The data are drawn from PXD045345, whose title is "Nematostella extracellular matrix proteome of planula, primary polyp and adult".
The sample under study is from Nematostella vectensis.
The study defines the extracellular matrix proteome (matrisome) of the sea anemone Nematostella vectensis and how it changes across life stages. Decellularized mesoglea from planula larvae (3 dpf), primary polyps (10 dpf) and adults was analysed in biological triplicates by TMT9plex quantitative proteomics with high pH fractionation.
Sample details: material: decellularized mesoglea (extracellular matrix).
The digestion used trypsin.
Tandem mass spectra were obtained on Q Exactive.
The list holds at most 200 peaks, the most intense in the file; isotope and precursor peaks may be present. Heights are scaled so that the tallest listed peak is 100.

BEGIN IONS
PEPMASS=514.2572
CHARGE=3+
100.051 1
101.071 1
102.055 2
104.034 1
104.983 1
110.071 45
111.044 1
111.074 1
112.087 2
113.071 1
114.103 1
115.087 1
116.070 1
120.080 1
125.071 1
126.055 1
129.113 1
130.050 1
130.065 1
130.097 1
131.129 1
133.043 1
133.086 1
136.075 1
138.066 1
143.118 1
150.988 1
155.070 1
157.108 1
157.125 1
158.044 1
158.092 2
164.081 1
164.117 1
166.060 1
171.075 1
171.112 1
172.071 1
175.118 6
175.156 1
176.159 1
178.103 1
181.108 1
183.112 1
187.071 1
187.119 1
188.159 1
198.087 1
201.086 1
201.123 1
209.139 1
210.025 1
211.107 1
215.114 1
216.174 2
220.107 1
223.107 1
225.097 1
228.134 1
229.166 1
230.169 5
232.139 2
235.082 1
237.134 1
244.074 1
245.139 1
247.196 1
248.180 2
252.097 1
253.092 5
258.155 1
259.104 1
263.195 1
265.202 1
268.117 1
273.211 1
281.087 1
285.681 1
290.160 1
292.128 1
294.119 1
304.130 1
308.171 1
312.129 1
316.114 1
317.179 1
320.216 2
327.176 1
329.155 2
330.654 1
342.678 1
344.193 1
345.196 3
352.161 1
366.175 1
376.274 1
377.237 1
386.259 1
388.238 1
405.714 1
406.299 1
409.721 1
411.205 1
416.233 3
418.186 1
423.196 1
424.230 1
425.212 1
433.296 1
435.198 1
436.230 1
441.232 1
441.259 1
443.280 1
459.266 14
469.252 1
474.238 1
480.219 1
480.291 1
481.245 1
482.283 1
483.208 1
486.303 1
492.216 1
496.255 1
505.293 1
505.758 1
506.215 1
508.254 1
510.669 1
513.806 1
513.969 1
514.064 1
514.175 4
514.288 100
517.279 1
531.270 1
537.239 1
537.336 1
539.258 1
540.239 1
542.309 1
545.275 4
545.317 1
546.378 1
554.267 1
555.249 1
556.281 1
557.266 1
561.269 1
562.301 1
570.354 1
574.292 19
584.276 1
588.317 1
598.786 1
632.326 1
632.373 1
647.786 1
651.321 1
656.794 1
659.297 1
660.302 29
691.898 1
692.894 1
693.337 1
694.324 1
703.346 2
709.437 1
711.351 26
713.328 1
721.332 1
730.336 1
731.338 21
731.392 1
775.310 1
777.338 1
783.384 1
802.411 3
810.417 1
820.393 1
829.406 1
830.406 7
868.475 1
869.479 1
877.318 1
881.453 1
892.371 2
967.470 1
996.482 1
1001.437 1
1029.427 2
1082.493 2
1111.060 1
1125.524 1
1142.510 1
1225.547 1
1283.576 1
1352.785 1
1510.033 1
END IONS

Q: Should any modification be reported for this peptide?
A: Affirmative: a TMT 6/10/11-plex tag on the N-terminus.

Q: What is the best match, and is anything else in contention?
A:
- [TMT6plex]-DAEDAVHDLNGR, 0.99

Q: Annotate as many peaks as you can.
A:
175.118 → y1
232.139 → y2
459.266 → y4
574.292 → y5
711.351 → y6
810.417 → y7
405.714 → y7++
881.453 → y8
441.232 → y8++
996.482 → y9
1125.524 → y10
598.786 → y11++
345.196 → b1
416.233 → b2
545.275 → b3
660.302 → b4
731.338 → b5
830.406 → b6
967.470 → b7
1082.493 → b8
157.108 → y1-H2O
158.092 → y1-NH3
215.114 → y2-NH3
329.155 → y3-NH3
556.281 → y5-H2O
557.266 → y5-NH3
693.337 → y6-H2O
694.324 → y6-NH3
713.328 → b5-H2O
388.238 → a2
517.279 → a3
703.346 → a5
802.411 → a6
508.254 → precursor-H2O+++
143.118 → int(AV-CO)
171.112 → int(AV)
172.071 → int(NG)
187.071 → int(DA)
201.086 → int(AE)
209.139 → int(VH-CO)
225.097 → int(HD-CO)
228.134 → int(LN)
237.134 → int(VH)
253.092 → int(HD)
308.171 → int(AVH)
316.114 → int(AED)
352.161 → int(VHD)
366.175 → int(HDL)
423.196 → int(DAVH)
480.219 → int(HDLN)
102.055 → E immonium
110.071 → H immonium
112.087 → R-NH3 immonium
129.113 → R immonium
230.169 → tag ion
111.074 → H immonium iso1

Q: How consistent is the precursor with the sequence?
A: Theoretical m/z 514.2566; mass error +1.1 ppm.

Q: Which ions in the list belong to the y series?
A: y1, y2, y4, y5, y6, y7, y8, y9, y10 and y11.

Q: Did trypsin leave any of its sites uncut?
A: Count: 0.

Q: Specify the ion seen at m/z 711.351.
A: The ion observed at m/z 711.351 is y6. It represents the last 6 residues (HDLNGR), charge 1+.